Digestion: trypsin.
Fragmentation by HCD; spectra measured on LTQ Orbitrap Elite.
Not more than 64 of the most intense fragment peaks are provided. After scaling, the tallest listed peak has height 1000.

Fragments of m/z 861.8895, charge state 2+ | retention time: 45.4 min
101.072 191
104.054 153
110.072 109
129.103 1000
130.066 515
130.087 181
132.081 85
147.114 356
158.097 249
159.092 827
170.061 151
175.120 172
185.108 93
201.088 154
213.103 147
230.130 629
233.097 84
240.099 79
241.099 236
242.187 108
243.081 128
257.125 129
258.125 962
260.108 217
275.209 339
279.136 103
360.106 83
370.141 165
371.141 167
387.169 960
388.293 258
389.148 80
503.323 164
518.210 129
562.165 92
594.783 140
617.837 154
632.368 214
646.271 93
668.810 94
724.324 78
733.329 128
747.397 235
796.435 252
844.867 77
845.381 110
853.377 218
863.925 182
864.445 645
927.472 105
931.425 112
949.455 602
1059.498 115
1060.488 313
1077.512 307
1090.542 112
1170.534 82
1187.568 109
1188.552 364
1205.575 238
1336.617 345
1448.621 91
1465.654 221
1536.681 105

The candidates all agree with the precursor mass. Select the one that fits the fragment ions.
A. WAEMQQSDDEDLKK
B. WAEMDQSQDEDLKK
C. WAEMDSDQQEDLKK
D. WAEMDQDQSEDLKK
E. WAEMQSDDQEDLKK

Choice A, WAEMQQSDDEDLKK. Ion types: b and y; matched: 18 for A, 16 for B, 15 for C, 15 for D and 16 for E.

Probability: 99%
Annotated peaks: 147.114 is y1+ +K, 275.209 is y2+ +K, 388.293 is y3+ +L, 503.323 is y4+ +D, 632.368 is y5+ +E, 747.397 is y6+ +D, 949.455 is y8+ +SD, 1077.512 is y9+ +Q, 1205.575 is y10+ +Q, 1336.617 is y11+ +M, 668.810 is y11++, 1465.654 is y12+ +E, 733.329 is y12++, 1536.681 is y13+ +A, 258.125 is b2+ +WA, 387.169 is b3+ +E, 518.210 is b4+ +M, 646.271 is b5+ +Q, 129.103 is y1-H2O+, 130.087 is y1-NH3+, 1059.498 is y9-H2O+, 1060.488 is y9-NH3+, 1187.568 is y10-H2O+, 1188.552 is y10-NH3+, 594.783 is y10-NH3++, 1448.621 is y12-NH3+, 724.324 is y12-H2O++, 230.130 is a2+, 853.377 is parent-NH3++, 201.088 is int(AE), 242.187 is int(LK), 257.125 is int(QQ), 260.108 is int(MQ), 360.106 is int(DDE), 101.072 is Q immonium, 104.054 is M immonium, 159.092 is W immonium